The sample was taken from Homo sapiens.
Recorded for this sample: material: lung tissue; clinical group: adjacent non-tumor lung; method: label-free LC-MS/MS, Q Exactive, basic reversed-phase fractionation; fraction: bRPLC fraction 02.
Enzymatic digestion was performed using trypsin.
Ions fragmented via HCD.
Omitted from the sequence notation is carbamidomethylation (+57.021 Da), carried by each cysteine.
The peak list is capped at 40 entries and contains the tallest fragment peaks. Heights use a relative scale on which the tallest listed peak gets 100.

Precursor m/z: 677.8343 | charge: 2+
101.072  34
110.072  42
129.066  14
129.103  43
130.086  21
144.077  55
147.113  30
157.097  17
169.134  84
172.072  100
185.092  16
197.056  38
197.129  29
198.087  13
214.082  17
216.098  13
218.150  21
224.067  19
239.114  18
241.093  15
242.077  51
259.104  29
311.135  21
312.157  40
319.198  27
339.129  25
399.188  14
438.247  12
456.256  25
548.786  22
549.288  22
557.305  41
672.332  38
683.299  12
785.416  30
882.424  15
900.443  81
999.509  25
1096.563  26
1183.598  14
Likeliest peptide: (carb)-QSPVDIDTHTAK (prob. 99%)
Modified residues: carbamylation on the N-terminus
Theoretical neutral mass: 1353.6525 Da
Mass error: +1.2 ppm
Explained intensity: 88%
Bonds covered: 11 of 11
Source protein: Carbonic anhydrase 2 (CA2, P00918)
Species: Homo sapiens
Order taken from the database: none
Fragment annotation:
101.072  34 [imm(Q)]
110.072  42 [imm(H)]
129.066  14 [?]
129.103  43 [y1-H2O+]
130.086  21 [y1-NH3+]
144.077  55 [a1+]
147.113  30 [y1+]
157.097  17 [int. SP-CO]
169.134  84 [int. PV-CO]
172.072  100 [b1+]
185.092  16 [int. SP]
197.056  38 [?]
197.129  29 [int. PV]
198.087  13 [?]
214.082  17 [?]
216.098  13 [?]
218.150  21 [y2+]
224.067  19 [?]
239.114  18 [int. TH]
241.093  15 [b2-H2O+]
242.077  51 [b2-NH3+]
259.104  29 [b2+]
311.135  21 [?]
312.157  40 [int. PVD]
319.198  27 [y3+]
339.129  25 [b3-NH3+]
399.188  14 [int. SPVD]
438.247  12 [y4-H2O+]
456.256  25 [y4+]
548.786  22 [y10++]
549.288  22 [y10++ 13C]
557.305  41 [y5+]
672.332  38 [y6+]
683.299  12 [?]
785.416  30 [y7+]
882.424  15 [y8-H2O+]
900.443  81 [y8+]
999.509  25 [y9+]
1096.563  26 [y10+]
1183.598  14 [y11+]